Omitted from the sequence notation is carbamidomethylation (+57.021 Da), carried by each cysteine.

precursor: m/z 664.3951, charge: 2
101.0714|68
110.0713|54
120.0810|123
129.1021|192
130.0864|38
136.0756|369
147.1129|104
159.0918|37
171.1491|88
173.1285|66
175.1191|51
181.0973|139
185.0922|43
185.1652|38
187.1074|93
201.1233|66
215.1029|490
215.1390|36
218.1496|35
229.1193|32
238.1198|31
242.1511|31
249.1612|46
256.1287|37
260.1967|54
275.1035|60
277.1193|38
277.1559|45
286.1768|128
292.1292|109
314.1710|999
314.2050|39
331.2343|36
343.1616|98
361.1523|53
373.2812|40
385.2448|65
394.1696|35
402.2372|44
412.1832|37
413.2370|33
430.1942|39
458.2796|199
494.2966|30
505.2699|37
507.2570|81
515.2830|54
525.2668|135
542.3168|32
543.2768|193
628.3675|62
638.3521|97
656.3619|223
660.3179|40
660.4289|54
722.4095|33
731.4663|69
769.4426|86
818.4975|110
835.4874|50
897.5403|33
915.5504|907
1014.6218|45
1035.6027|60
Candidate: VDVVPSASSLIIK [99%]
Modifications: none | Molecular formula: C60H106N14O19 | Precursor error: -0.2 ppm | Share of listed intensity explained: 62% | Order not shown by the fragments: V1-D2, S8-L10
Annotation:
147.1129 y1
260.1967 y2
373.2812 y3
660.4289 y6
731.4663 y7
818.4975 y8
915.5504 y9
458.2796 y9 2+
1014.6218 y10
215.1029 b2
314.1710 b3
413.2370 b4
129.1021 y1-H2O
130.0864 y1-NH3
897.5403 y9-H2O
187.1074 a2
286.1768 a3
385.2448 a4
173.1285 SL-CO internal
185.0922 PS internal
201.1233 SL internal
238.1198 PSA-H2O internal
256.1287 PSA internal
314.2050 SLI internal
343.1616 PSAS internal
430.1942 PSASS internal
543.2768 PSASSL internal

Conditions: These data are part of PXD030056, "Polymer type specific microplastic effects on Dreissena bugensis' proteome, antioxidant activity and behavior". The analysed material came from Dreissena rostriformis bugensis. Experimental condition: material: digestive gland. Protease used: trypsin. The spectra were recorded on Q Exactive HF-X.